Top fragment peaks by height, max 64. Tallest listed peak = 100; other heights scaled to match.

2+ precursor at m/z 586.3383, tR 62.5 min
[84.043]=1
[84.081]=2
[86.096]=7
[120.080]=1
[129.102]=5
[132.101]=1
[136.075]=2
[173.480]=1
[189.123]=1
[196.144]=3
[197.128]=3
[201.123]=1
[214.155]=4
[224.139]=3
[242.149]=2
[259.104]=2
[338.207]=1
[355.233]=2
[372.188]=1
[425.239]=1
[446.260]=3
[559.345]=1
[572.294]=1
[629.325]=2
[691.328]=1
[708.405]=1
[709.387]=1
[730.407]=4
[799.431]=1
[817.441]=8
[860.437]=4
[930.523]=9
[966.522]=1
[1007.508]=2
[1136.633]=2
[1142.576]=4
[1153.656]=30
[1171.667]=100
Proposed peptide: QLLSGNLKEGL [99%]
PTMs: none
Calculated monoisotopic mass: 1170.6608 Da
Intensity explained: 71%
Backbone bonds with an ion: 7 of 10
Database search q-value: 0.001
Observed mass: 1170.662 Da
Residues whose order the peaks leave open: Q1-L2, G5-N6, K8-E9
Fragment matches:
m/z 84.043: imm. E-H2O
m/z 84.081: imm. K-NH3
m/z 86.096: imm. L/I
m/z 132.101: y1+
m/z 189.123: y2+
m/z 214.155: a2+
m/z 224.139: b2-H2O+
m/z 242.149: b2+
m/z 259.104: int(SGN)
m/z 338.207: b3-NH3+
m/z 355.233: b3+
m/z 372.188: int(LSGN)
m/z 425.239: b4-NH3+
m/z 446.260: y4+
m/z 559.345: y5+
m/z 708.405: b7-H2O+
m/z 709.387: b7-NH3+
m/z 730.407: y7+
m/z 799.431: y8-H2O+
m/z 817.441: y8+
m/z 930.523: y9+
m/z 966.522: b9-NH3+
m/z 1171.667: parent+

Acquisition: Sample source (organism): Homo sapiens. Experimental condition: run type: fraction series; strain: SK-N-MC expressing HLA-A*02:01; material: cells; health: Ewing sarcoma; treatment: untreated; extract: HLA class I peptides (bb7.2 immunoprecipitation); fraction: 2. The samples were not digested with a protease. What were the spectra measured on? Orbitrap Fusion.